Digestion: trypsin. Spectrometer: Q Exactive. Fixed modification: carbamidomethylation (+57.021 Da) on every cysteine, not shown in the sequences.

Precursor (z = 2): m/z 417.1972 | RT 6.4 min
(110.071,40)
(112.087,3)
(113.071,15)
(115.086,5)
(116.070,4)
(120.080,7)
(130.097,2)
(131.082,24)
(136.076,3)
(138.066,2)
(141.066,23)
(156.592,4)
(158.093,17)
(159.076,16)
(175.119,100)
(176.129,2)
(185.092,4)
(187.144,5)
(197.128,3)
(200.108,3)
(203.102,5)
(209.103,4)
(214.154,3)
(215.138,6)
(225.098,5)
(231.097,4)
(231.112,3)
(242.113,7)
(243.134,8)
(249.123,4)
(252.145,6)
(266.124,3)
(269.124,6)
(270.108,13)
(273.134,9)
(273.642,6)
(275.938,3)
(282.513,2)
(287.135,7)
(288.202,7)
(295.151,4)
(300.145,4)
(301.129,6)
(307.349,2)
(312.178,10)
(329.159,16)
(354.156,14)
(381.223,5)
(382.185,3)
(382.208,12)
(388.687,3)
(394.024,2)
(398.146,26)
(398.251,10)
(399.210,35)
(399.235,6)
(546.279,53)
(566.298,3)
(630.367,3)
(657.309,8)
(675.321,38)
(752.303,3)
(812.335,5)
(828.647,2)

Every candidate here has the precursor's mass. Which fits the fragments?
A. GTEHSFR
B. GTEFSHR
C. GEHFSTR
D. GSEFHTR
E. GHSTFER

B - GTEFSHR. Matches (b and y ions) = 6 for A, 8 for B, 2 for C, 2 for D and 2 for E.

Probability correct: 0.99
Fragment ions: 175.119 = y1+ | 546.279 = y4+ | 110.071 = imm H | 675.321 = y5+ | 399.210 = y3+ | 131.082 = a2+ | 141.066 = b2-H2O+ | 158.093 = y1-NH3+ | 329.159 = y5-H2O++ | 159.076 = b2+ | 270.108 = b3-H2O+ | 312.178 = y2+ | 657.309 = y5-H2O+ | 120.080 = imm F | 273.642 = y4++ | 225.098 = internal SH | 203.102 = internal TE-CO | 295.151 = y2-NH3+ | 231.097 = internal TE | 112.087 = imm R-NH3 | 388.687 = y6++ | 382.185 = y3-NH3+